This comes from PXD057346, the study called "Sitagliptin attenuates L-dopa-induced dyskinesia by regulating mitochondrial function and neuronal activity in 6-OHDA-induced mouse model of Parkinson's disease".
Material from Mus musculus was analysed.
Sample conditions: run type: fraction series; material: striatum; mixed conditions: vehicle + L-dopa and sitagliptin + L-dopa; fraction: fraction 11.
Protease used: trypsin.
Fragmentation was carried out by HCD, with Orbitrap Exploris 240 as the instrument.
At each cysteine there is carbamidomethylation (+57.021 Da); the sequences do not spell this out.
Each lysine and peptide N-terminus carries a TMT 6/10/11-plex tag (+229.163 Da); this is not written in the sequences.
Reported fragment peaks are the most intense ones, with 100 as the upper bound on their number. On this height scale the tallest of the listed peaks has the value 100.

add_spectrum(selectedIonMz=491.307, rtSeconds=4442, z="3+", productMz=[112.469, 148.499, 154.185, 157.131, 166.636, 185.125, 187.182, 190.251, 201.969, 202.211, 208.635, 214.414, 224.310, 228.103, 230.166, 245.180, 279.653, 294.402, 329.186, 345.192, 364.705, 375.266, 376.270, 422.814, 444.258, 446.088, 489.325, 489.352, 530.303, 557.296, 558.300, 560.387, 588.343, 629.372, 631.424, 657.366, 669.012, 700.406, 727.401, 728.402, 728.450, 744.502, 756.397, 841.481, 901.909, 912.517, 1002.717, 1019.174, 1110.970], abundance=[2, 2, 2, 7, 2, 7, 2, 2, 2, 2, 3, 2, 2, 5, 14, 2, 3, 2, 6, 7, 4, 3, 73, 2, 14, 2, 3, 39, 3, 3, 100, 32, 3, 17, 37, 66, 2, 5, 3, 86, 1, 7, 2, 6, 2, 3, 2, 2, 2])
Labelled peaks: {"int AI-CO": 157.131, "int AI": 185.125, "intact tag": 230.166, "y2^2+": 245.180, "b1": 345.192, "y1": 376.270, "b2": 444.258, "y2": 489.352, "a3": 530.303, "b3": 558.300, "y3": 560.387, "a4": 629.372, "y4": 631.424, "b4": 657.366, "a5": 700.406, "b5": 728.402, "y5": 744.502, "b6": 841.481, "b7": 912.517}
Peptide matches:
1. DVNVAIAAIK | 99%
Elemental formula: C61[13C]8H120N14[15N]2O18
Theoretical neutral mass: 1470.9176 Da
Matched intensity: 88%
Cleavages seen: 9 of 9
From protein: Tubulin alpha-8 chain (Tuba8, Q9JJZ2)
Position in protein: 327-336
Organism: Mus musculus
Neutral mass: 1470.899 Da
Order not fixed by the main ion series: none